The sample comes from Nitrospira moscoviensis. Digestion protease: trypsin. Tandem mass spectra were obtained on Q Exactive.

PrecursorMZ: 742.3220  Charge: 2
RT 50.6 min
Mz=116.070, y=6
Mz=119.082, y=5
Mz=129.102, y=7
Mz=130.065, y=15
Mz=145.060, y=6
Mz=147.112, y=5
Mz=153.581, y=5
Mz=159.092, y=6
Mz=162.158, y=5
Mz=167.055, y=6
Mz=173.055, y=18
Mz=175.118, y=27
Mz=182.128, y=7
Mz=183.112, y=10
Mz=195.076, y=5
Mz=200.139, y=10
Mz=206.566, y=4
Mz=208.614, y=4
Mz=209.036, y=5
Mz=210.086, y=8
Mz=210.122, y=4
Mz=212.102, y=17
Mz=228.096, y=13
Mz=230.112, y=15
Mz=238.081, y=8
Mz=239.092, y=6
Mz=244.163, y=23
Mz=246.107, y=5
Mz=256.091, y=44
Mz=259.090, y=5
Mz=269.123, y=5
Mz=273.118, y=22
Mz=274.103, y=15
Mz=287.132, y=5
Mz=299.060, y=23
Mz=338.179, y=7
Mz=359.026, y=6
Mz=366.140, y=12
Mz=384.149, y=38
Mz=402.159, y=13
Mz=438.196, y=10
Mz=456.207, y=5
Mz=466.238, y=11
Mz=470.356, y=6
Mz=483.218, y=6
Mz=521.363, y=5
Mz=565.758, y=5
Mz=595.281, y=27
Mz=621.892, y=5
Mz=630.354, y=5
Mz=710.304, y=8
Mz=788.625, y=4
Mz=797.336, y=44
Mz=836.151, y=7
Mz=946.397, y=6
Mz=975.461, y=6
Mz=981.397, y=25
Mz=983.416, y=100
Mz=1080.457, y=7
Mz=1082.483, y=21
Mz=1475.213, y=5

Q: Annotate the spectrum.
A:
mz,ion
175.118,y1 +R
338.179,y2 +Y
466.238,y3 +Q
595.281,y4 +E
710.304,y5 +D
797.336,y6 +S
983.416,y7 +W
1082.483,y8 +V
173.055,b2 +DG
274.103,b3 +T
402.159,b4 +Q
256.091,b3-H2O
384.149,b4-H2O
483.218,b5-H2O
145.060,a2
246.107,a3
212.102,int. TQ-H2O
230.112,int. TQ
269.123,int. GTQ-H2O
287.132,int. GTQ
159.092,W immonium

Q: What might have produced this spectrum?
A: DGTQVWSDEQYR
Match confidence: 99%
Other candidates: none

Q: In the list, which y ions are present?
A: y1, y2, y3, y4, y5, y6, y7 and y8.

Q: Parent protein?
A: histidine kinase (NITMOv2_0173, A0A0K2G6N9), residues 188 to 199.